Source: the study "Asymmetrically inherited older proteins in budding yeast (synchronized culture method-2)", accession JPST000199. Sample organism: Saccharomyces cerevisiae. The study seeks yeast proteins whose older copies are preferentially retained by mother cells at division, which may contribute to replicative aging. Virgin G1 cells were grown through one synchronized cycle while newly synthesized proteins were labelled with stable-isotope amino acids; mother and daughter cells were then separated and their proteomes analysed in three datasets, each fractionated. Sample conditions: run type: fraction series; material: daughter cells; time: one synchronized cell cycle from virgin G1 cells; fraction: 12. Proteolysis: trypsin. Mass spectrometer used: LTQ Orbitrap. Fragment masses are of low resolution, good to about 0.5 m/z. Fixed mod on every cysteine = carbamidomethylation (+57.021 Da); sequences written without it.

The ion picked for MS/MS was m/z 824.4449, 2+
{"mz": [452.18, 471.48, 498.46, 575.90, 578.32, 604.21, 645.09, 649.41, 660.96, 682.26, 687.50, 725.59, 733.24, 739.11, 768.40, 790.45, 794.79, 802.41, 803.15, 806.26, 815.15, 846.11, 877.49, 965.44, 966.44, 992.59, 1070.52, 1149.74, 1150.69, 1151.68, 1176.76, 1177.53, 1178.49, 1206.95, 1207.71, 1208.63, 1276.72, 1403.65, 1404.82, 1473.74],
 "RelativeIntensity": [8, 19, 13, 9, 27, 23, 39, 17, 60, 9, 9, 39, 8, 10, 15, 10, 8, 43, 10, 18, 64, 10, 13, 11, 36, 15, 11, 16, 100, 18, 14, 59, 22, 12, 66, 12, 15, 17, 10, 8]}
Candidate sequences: {"LMLNSENFKVDIPK": "75%"}
Neutral mass: 1646.875 Da
Peaks accounted for:
m/z 815.15: precursor-18(2+)
m/z 802.41: b7
m/z 1403.65: y12
m/z 1176.76: y10 or b10